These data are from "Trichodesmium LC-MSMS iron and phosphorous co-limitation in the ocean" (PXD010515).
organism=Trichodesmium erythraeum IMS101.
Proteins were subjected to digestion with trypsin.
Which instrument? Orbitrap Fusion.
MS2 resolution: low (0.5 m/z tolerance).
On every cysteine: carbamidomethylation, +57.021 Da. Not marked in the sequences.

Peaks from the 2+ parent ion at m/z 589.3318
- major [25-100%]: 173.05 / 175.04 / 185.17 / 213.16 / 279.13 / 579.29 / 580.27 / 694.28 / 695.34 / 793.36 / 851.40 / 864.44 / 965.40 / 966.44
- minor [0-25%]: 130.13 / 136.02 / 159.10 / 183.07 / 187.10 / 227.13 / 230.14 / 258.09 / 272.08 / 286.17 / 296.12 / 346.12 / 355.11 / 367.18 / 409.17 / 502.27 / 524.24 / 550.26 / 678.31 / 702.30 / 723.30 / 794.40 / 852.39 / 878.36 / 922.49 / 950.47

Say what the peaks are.
mz,ion
175.04,y1
409.17,y3
579.29,y5
694.28,y6
793.36,y7
864.44,y8
965.40,y9
213.16,b2
296.12,b3-H2O
367.18,b4-H2O
185.17,a2
286.17,a3
695.34,y6 isotope
794.40,y7 isotope
966.44,y9 isotope

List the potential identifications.
LVTAVDGISFR (prob. 0.99)

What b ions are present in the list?
b2.

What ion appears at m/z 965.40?
For m/z 965.40, the assignment is y9: the last 9 residues (TAVDGISFR), charge 1+.

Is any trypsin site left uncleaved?
No missed cleavages.

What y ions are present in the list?
y1, y3, y5, y6, y7, y8 and y9.